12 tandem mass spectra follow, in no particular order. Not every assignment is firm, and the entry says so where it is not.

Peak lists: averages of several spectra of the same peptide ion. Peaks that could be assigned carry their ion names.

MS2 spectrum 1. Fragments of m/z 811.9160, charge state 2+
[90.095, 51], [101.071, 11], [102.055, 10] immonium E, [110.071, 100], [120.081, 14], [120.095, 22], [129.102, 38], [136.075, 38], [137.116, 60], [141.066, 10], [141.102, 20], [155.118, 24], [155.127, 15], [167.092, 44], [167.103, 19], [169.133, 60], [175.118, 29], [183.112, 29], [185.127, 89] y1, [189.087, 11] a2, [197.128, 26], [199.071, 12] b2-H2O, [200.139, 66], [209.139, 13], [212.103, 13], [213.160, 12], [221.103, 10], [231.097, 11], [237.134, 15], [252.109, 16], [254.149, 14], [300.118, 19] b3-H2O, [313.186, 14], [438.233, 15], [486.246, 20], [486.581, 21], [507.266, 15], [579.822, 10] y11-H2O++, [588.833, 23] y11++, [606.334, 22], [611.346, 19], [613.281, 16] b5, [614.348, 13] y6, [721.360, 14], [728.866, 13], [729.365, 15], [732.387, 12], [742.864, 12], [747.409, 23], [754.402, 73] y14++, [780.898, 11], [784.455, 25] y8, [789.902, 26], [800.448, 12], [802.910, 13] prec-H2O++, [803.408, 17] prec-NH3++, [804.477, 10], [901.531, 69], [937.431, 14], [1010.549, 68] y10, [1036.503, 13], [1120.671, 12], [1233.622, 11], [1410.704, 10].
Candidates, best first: {"DTTER[+10.0083]PEAVTAGTVR[+10.0083]": "good"}
Formula: C53[13C]12H111N13[15N]8O26
Calculated mass: 1621.8175 Da
Share of listed intensity explained: 25%

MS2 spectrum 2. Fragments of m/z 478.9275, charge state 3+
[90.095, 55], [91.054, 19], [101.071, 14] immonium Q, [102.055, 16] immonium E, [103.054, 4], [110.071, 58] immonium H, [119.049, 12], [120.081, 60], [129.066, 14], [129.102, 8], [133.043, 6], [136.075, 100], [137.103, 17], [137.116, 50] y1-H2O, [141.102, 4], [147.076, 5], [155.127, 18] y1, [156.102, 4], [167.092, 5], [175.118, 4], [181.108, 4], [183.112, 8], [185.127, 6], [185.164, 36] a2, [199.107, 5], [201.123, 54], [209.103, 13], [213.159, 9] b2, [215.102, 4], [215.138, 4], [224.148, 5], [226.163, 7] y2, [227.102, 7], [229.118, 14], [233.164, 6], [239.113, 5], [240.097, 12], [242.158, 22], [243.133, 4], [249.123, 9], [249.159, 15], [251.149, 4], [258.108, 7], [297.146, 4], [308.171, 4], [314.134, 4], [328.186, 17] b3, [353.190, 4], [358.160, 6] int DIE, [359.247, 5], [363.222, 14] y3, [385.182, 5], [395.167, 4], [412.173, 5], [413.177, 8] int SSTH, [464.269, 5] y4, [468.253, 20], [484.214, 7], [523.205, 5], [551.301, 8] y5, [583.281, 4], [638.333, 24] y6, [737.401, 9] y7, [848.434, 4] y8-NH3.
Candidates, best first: {"LVDIEQVSSTHAK[+8.0142]": "firm"}
Formula: C55[13C]6H103N15[15N]2O22
Calculated mass: 1433.7606 Da
Share of listed intensity explained: 34%

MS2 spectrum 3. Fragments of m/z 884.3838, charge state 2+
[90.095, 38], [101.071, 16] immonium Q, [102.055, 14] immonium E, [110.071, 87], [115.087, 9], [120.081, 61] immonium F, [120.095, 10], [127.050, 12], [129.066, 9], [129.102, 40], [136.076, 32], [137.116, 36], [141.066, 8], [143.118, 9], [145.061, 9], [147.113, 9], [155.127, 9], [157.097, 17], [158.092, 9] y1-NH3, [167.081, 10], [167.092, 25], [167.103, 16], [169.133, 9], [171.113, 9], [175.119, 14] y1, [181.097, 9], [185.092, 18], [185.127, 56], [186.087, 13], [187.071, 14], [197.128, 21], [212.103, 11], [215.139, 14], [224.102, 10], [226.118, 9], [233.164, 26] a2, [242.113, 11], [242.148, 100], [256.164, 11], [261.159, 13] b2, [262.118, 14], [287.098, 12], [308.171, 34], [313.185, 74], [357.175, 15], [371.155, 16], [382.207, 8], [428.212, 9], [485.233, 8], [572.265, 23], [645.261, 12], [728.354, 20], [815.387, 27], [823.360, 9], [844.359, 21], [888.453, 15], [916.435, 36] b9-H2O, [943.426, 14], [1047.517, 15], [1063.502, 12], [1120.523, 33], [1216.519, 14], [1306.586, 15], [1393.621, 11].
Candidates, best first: {"IFN[+0.9840]ADGSEVAQC[+57.0215]GN[+0.9840]GAR": "speculative", "IFNADGSEVAQ[+0.9840]C[+57.0215]GN[+0.9840]GAR": "speculative", "IFNADGSEVAQC[+57.0215]GN[+0.9840]GAR[+0.9840]": "speculative", "IFN[+0.9840]ADGSEVAQ[+0.9840]C[+57.0215]GNGAR": "speculative"}
The peaks do not settle the modification site.

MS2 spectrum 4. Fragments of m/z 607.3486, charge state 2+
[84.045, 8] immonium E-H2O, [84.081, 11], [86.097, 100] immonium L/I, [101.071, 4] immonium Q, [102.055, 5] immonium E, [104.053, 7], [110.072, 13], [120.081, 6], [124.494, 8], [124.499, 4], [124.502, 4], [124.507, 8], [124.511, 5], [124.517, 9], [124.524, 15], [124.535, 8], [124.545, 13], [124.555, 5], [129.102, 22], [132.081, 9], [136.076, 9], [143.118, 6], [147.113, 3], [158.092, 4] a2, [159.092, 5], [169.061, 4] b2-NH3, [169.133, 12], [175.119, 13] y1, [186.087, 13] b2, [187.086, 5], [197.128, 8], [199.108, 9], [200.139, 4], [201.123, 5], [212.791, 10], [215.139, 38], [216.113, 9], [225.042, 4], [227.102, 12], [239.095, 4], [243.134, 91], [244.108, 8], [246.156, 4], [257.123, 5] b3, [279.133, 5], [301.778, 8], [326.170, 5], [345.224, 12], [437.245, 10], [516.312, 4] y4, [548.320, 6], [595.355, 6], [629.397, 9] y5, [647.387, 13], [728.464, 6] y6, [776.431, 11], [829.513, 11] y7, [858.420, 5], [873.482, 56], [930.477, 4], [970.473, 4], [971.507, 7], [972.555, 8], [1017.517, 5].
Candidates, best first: {"ANAQTVLEVLR": "firm"}
Formula: C52H92N16O17
Calculated mass: 1212.6826 Da
Share of listed intensity explained: 25%

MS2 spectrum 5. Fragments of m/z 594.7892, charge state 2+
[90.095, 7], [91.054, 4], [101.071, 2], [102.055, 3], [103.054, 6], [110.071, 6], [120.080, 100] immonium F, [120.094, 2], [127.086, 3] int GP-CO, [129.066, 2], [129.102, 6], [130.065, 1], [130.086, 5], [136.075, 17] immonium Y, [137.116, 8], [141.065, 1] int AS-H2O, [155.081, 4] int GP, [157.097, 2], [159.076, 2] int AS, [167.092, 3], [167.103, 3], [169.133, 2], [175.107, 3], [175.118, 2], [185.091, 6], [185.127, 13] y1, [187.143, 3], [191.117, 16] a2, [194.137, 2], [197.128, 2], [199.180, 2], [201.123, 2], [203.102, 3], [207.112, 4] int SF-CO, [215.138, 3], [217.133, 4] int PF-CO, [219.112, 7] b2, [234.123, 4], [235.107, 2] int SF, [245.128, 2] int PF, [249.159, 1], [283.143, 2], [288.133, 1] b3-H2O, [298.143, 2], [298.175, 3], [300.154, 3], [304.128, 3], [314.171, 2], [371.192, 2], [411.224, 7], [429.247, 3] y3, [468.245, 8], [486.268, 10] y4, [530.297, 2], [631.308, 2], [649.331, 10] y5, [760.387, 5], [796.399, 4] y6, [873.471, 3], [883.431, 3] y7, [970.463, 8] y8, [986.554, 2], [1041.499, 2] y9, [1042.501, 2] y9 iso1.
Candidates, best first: {"FASSFYGPFR[+10.0083]": "firm"}
Formula: C52[13C]6H75N9[15N]4O14
Calculated mass: 1187.5639 Da
Share of listed intensity explained: 62%

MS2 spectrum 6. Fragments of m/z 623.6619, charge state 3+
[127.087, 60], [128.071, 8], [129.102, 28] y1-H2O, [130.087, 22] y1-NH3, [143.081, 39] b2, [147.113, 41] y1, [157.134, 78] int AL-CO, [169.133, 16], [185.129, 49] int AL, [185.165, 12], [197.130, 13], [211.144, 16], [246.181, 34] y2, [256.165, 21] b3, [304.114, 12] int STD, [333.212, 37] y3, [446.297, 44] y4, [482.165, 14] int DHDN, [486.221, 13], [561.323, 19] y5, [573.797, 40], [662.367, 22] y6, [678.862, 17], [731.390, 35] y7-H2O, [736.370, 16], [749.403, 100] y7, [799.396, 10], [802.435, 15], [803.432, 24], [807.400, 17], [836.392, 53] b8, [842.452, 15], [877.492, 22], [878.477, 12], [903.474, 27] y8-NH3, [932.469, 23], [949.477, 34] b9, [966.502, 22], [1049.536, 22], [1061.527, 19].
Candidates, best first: {"AALVDHDNIK[+43.0058]STDISVK": "firm"}
Formula: C79H133N23O29
Calculated mass: 1867.9640 Da
Share of listed intensity explained: 63%

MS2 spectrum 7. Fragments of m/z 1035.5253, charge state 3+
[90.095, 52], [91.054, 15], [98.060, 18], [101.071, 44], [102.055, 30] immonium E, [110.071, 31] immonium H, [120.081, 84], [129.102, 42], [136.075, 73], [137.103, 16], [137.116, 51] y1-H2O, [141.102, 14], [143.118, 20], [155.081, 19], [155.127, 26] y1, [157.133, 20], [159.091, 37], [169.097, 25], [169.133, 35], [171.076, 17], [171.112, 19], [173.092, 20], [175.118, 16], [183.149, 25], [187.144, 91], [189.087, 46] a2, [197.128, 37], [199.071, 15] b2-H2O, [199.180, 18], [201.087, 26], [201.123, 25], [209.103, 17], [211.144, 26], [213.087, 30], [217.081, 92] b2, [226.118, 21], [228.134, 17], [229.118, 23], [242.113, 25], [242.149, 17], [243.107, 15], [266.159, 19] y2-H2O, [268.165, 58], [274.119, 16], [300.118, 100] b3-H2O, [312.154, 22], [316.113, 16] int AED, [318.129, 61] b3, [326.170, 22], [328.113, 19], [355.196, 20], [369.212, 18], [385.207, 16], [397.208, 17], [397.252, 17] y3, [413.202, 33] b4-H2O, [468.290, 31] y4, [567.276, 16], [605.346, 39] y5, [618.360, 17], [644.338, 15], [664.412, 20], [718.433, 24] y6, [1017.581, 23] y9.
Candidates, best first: {"SETIATLLAEDETLDENELGEILHAIEK[+8.0142]": "good"}
Formula: C127[13C]6H218N30[15N]2O52
Calculated mass: 3103.5540 Da
Share of listed intensity explained: 34%

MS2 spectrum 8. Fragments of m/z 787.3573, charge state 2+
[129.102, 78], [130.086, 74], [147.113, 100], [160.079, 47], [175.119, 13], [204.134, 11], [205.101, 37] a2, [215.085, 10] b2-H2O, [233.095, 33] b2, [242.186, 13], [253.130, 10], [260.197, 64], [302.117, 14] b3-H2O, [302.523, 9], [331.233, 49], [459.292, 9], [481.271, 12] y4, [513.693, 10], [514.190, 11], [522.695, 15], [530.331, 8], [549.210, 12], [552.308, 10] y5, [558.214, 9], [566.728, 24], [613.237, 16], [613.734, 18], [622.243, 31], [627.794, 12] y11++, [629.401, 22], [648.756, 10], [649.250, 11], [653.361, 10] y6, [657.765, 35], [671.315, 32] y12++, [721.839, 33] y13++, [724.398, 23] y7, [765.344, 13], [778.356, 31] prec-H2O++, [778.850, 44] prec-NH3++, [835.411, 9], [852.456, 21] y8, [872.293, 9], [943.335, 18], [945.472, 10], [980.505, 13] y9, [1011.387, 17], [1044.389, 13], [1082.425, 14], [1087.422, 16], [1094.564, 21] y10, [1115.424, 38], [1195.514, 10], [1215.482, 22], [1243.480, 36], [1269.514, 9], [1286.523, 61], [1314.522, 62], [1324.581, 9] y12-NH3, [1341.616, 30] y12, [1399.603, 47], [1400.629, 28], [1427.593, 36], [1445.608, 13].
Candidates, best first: {"MTSC[+57.0215]NQQATAQALK, carrying a sodium ion in place of a proton (+21.982 Da) at an undetermined site": "firm"}

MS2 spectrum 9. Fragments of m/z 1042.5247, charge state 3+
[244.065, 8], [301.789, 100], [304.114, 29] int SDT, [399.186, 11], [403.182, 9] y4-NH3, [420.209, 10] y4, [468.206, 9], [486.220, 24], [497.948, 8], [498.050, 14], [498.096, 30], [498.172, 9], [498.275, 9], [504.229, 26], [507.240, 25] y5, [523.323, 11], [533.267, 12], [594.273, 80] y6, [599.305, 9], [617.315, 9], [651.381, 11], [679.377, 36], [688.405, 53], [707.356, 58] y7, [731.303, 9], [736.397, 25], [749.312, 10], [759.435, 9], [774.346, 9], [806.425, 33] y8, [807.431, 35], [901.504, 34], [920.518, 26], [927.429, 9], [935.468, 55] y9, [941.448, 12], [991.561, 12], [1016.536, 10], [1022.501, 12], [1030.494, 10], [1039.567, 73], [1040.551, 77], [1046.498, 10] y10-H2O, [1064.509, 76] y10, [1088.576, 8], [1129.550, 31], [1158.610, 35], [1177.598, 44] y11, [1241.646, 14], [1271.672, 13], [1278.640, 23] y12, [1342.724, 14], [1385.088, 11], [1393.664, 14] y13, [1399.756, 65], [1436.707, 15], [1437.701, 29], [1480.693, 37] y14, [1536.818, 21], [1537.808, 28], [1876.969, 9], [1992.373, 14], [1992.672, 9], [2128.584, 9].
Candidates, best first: {"EHTTEHLRAELKSLSDTLEEVLSSSGEK": "good"}
Formula: C131H217N37O51
Calculated mass: 3124.5524 Da
Share of listed intensity explained: 32%

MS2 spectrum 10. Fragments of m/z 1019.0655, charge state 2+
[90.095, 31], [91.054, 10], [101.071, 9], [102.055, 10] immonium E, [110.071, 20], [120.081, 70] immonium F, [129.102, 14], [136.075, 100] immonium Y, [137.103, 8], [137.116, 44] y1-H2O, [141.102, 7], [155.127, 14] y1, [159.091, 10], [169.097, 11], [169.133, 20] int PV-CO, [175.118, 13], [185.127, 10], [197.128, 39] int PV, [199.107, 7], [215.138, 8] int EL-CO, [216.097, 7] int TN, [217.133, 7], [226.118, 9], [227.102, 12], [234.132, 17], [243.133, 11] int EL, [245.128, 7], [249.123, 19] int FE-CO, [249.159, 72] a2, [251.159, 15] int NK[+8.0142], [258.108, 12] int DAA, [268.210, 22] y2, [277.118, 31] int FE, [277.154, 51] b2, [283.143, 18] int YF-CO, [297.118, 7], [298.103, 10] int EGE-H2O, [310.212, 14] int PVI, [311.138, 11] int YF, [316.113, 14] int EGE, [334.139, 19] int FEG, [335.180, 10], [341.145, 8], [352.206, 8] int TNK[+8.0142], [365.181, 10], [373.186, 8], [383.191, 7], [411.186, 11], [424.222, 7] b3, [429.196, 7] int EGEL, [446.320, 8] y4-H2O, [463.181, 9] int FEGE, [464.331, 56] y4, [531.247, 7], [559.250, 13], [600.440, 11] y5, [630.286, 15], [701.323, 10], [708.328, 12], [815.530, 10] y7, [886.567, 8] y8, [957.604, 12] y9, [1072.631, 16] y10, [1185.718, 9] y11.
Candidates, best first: {"LYFEGELIDAATNK[+8.0142]PVIK[+8.0142]": "firm"}
Formula: C82[13C]12H149N17[15N]4O28
Calculated mass: 2036.1165 Da
Share of listed intensity explained: 71%

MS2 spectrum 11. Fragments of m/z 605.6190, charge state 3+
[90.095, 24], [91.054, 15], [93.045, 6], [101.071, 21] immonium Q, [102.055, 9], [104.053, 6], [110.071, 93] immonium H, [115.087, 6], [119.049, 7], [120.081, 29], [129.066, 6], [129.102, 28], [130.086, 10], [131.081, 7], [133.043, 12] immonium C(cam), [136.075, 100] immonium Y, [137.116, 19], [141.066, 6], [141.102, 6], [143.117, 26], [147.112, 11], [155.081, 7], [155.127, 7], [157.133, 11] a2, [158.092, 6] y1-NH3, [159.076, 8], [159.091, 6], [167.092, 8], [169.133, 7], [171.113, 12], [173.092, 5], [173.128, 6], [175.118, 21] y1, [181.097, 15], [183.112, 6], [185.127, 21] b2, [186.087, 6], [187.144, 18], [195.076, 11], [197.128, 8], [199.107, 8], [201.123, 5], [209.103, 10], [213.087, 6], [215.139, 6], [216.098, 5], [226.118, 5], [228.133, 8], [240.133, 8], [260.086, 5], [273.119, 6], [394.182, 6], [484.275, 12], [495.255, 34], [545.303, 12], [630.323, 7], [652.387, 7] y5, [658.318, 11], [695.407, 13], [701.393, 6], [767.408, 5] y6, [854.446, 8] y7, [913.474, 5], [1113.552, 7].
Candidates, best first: {"IAYC[+57.0215]GVC[+57.0215]HSDLHQVR": "fair", "IAYC[+57.0215]GVC[+57.0215]HSDIHQVR": "speculative"}

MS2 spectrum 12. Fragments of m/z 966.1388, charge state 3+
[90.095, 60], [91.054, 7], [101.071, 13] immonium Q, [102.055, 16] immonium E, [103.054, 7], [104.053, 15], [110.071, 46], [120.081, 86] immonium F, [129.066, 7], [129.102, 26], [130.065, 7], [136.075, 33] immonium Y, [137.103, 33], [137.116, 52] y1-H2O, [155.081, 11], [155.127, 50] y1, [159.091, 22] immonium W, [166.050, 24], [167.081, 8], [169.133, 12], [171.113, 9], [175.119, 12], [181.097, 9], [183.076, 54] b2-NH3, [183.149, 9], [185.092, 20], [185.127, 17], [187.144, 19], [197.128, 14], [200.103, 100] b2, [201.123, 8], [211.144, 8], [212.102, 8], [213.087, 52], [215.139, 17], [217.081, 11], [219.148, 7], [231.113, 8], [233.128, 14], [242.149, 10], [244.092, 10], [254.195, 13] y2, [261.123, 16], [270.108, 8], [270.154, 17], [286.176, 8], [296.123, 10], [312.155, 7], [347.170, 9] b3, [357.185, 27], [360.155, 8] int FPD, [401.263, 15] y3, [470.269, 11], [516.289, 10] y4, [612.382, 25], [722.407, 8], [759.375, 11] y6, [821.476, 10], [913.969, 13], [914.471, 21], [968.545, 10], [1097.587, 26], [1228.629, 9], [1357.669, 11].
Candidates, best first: {"AQFPDTPYIAR[+10.0083]PGNINAWDNEDFVK[+8.0142]": "good"}
Formula: C119[13C]12H188N28[15N]6O40
Calculated mass: 2895.3947 Da
Share of listed intensity explained: 39%

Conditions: The sample was taken from Escherichia coli. Fragmented by HCD.